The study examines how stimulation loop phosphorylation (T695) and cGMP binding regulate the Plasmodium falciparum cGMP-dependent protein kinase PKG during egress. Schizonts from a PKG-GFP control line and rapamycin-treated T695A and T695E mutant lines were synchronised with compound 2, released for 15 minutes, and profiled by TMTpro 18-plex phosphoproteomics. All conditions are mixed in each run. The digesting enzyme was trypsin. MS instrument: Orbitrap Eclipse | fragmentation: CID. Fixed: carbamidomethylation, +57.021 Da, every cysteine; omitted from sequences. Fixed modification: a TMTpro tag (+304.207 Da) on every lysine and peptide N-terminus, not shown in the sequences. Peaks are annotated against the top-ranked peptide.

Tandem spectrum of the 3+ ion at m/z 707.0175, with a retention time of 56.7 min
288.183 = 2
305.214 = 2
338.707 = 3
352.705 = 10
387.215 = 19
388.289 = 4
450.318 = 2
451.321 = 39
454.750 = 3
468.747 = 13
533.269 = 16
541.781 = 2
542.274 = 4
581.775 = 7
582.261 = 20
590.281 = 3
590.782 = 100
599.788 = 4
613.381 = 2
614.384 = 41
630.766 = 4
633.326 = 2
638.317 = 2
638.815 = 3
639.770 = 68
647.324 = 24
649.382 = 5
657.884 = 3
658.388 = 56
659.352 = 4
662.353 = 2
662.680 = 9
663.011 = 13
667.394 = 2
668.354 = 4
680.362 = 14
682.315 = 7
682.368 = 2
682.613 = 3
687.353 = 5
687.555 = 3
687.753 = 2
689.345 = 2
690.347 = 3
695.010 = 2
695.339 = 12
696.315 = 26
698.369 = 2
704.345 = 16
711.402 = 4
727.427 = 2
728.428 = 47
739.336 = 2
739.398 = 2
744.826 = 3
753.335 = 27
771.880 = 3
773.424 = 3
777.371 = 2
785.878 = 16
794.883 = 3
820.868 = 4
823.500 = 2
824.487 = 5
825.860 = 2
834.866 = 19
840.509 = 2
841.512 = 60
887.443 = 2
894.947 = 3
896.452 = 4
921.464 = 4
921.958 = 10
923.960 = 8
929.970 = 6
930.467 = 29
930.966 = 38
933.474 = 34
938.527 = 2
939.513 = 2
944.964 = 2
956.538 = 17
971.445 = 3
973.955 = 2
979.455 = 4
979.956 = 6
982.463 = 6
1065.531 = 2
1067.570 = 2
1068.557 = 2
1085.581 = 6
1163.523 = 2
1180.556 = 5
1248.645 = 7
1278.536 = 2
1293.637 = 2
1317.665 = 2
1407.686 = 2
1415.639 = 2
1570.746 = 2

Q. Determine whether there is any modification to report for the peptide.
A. Affirmative: phosphorylation on S4.

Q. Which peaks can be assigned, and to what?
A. b7-98^2+ 590.782, b7^2+ 639.770, y4 841.512, y3 728.428, y2 614.384, y1 451.321, b9^2+ 753.335, b8^2+ 696.315, b8-98^2+ 647.324, b6^2+ 582.261, b4-98^2+ 387.215, b10^2+ 834.866, y5 956.538, b9-98^2+ 704.345, b6-98^2+ 533.269, b10-98^2+ 785.878, b5-98^2+ 468.747, b3^2+ 352.705, y7 1248.645, y6 1085.581, b7-98 1180.556, y4-17 824.487, y10-18^2+ 820.868, b7-18^2+ 630.766, y3-17 711.402, b9-17^2+ 744.826, b4-98 773.424, b8-98 1293.637, y8-98 1317.665, y5-17 939.513, y5-18 938.527, b10-18^2+ 825.860, y4-18 823.500, intact tag 305.214, y8 1415.639, b9-98 1407.686, y6-18 1067.570, b2^2+ 288.183, b6-98 1065.531, y6-17 1068.557, b7 1278.536, b10-98 1570.746

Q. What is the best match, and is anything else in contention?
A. RNES[Phospho]YEDINYK
Estimated confidence: near certain
Not ruled out: n/a

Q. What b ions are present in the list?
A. b2, b3, b6, b7, b8, b9 and b10.